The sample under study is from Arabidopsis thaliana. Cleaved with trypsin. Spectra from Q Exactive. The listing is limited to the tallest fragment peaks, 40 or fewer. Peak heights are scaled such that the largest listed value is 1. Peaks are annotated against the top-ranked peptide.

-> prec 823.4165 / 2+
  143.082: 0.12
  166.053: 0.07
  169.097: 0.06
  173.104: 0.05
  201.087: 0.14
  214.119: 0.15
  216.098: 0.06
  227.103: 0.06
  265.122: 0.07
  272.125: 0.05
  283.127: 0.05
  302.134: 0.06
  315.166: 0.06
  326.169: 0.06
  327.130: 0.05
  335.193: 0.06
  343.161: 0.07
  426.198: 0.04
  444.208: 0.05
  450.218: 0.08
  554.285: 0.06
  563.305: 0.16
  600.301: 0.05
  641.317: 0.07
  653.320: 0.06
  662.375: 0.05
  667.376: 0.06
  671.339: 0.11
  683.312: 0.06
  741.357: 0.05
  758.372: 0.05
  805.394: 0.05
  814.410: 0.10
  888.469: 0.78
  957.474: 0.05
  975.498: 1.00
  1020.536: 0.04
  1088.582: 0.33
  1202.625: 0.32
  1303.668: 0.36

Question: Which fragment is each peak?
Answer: 335.193: y3+; 450.218: y4+; 563.305: y5+; 662.375: y6+; 888.469: y8+; 975.498: y9+; 1088.582: y10+; 1202.625: y11+; 1303.668: y12+; 143.082: b2+; 214.119: b3+; 343.161: b4+; 444.208: b5+; 671.339: b7+; 758.372: b8+; 426.198: b5-H2O+; 653.320: b7-H2O+; 315.166: a4+; 814.410: prec-H2O++; 201.087: int. AE; 216.098: int. TN; 227.103: int. PE; 272.125: int. AAE; 302.134: int. AET; 326.169: int. PEV; 554.285: int. PEVLD; 641.317: int. PEVLDS

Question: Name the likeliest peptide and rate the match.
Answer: AAAETNLSPEVLDSTK
Conf.: very strong, 99%
Alternative assignments: none

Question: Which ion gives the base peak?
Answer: What appears at m/z 975.498 is y9+, namely the last 9 residues (SPEVLDSTK), charge 1+.

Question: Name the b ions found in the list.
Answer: b2, b3, b4, b5, b7 and b8.

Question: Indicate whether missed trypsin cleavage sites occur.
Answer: The peptide contains none.

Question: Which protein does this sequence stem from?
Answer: Scar-like domain-containing protein WAVE 5 (WAVE5, Q5XPK0), residues 786 to 801; it is shared, with other genes numbering 3.